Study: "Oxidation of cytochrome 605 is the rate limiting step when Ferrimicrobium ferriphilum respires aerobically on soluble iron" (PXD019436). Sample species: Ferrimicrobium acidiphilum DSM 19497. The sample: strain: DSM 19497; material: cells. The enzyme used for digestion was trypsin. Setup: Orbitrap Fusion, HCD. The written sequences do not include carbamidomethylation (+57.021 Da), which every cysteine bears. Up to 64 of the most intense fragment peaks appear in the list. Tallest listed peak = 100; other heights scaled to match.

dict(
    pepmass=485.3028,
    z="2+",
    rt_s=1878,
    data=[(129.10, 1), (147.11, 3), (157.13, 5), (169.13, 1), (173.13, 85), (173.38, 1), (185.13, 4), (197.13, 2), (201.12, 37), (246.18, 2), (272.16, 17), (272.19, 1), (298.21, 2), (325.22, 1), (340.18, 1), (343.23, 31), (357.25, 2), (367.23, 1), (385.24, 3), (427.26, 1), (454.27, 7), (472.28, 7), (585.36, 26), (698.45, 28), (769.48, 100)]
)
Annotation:
- y1 +K, 147.11
- y2 +V, 246.18
- y3 +P, 343.23
- y4 +E, 472.28
- y5 +L, 585.36
- y6 +L, 698.45
- y7 +A, 769.48
- b2 +SL, 201.12
- b3 +A, 272.16
- b4 +L, 385.24
- y1-H2O, 129.10
- y3-H2O, 325.22
- y4-H2O, 454.27
- b4-H2O, 367.23
- a2, 173.13
- a4, 357.25
- int. LA-CO, 157.13
- int. PV-CO, 169.13
- int. LA, 185.13
- int. PV, 197.13
- int. LAL, 298.21
- int. LEP, 340.18
- int. ALLE, 427.26
ID: SLALLEPVK [0.99]
PTMs: none
Bonds covered: 7 of 8
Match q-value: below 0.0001
Stretches of unproven order: S1-L2